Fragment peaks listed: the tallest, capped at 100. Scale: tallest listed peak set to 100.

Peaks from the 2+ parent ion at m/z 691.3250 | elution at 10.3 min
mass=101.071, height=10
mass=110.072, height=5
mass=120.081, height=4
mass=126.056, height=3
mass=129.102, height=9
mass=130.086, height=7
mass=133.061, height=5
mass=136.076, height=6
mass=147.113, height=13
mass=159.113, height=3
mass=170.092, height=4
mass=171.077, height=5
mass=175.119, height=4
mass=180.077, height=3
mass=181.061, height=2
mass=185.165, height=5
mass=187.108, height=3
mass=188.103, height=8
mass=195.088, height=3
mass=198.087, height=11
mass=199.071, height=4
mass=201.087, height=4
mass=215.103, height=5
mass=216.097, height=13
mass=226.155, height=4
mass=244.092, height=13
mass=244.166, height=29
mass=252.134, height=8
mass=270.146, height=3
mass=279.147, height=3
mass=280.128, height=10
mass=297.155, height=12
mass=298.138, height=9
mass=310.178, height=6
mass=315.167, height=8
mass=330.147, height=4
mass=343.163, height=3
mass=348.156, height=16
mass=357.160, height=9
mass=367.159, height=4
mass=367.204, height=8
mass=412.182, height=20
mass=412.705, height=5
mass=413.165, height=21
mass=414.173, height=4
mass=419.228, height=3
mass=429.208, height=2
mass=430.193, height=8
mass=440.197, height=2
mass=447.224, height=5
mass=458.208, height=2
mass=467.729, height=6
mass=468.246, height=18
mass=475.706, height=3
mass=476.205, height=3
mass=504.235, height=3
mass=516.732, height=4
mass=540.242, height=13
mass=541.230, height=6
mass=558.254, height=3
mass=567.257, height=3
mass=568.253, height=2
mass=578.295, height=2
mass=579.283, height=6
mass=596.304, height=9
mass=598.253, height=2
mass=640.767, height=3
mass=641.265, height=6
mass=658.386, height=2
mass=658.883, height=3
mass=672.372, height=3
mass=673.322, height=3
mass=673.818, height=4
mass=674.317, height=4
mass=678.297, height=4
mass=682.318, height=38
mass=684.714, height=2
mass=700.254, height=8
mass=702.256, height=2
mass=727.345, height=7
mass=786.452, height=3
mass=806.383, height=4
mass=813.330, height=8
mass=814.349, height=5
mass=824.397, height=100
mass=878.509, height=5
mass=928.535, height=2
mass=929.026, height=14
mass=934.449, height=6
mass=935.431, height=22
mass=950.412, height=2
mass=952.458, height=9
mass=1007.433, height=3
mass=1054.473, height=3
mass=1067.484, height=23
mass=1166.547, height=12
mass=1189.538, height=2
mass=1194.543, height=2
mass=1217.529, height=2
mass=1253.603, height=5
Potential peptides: {"QSVDQPMQTGYK": 0.99}
PTMs: none | Theoretical neutral mass: 1380.6344 Da | Mass error: +0.8 ppm | Cleavages seen: 10 of 11 | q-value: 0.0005 | Measured neutral mass: 1380.635 Da
Explained peaks:
mz,ion
101.071,a1
129.102,y1-H2O
130.086,y1-NH3
136.076,imm. Y
147.113,y1
159.113,SV-CO internal
187.108,SV internal
188.103,a2
198.087,b2-H2O
199.071,b2-NH3
215.103,VD internal
216.097,b2
244.092,DQ internal
297.155,b3-H2O
298.138,b3-NH3
310.178,y2
315.167,b3
343.163,VDQ internal
357.160,QPM internal
367.204,y3
412.182,b4-H2O
412.705,y7++
413.165,b4-NH3
430.193,b4
458.208,PMQT internal
467.729,y8-H2O++
468.246,y4
540.242,b5-H2O
541.230,b5-NH3
558.254,b5
578.295,y5-H2O
579.283,y5-NH3
596.304,y5
678.297,PMQTGY internal
682.318,prec-H2O++
727.345,y6
806.383,y7-H2O
824.397,y7
934.449,y8-H2O
935.431,y8-NH3
952.458,y8
1054.473,b10-H2O
1067.484,y9
1166.547,y10
1217.529,b11-H2O

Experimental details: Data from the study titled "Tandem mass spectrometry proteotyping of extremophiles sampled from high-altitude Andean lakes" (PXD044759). Environmental isolates cultivated from high-altitude Andean lakes were identified by tandem mass spectrometry proteotyping and compared with 16S rRNA gene sequencing. This dataset holds the shotgun proteome of isolate SS13, a potential new genus related to Chromatiaceae/Alteromonadaceae, searched against a Rheinheimera pan-proteome and its own genome-derived database. Conditions of this sample: organism: unclassified Chromatiaceae bacterium; strain: isolate SS13; material: cells. Proteolytic enzyme: trypsin. Run on Q Exactive HF.